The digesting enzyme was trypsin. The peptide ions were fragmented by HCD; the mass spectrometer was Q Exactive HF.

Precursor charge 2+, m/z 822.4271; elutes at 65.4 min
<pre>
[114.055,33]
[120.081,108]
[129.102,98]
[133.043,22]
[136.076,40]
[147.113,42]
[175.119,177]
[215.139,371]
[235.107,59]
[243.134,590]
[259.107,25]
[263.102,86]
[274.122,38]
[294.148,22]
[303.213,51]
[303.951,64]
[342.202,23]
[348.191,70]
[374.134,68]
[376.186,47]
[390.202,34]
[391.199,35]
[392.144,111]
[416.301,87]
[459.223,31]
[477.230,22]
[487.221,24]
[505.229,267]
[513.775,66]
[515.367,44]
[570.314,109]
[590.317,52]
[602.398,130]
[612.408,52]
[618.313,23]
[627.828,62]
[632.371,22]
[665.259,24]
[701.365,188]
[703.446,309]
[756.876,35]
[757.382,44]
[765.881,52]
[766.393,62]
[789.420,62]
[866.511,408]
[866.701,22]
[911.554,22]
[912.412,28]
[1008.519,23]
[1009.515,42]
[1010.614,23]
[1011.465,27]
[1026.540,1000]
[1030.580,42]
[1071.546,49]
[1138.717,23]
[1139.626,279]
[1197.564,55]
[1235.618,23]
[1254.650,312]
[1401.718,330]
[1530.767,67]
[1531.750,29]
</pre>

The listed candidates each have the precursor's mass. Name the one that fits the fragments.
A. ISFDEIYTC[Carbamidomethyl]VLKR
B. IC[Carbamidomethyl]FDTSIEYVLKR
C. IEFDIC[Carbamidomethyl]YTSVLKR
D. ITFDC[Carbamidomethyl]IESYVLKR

C, sequence IEFDIC[Carbamidomethyl]YTSVLKR. b and y ions that find a matching peak: 7 for A, 7 for B, 21 for C and 8 for D.

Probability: 99%
Labelled peaks:
F immonium: 120.081
C(cam) immonium: 133.043
Y immonium: 136.076
y(1): 175.119
a(2): 215.139
internal FD-CO: 235.107
b(2): 243.134
internal FD: 263.102
internal IC[Carbamidomethyl]: 274.122
y(2): 303.213
internal EFD-H2O: 374.134
internal FDI: 376.186
b(3): 390.202
internal EFD: 392.144
y(3): 416.301
b(4)-H2O: 487.221
b(4): 505.229
y(8)++: 513.775
y(4): 515.367
y(9)++: 570.314
a(5): 590.317
y(5): 602.398
b(5): 618.313
y(10)++: 627.828
y(11)++: 701.365
y(6): 703.446
y(12)-H2O++: 756.876
y(12)-H2O++ 13C: 757.382
y(12)++: 765.881
y(7): 866.511
y(8)-NH3: 1009.515
y(8): 1026.540
y(9): 1139.626
y(10): 1254.650
y(11): 1401.718
y(12): 1530.767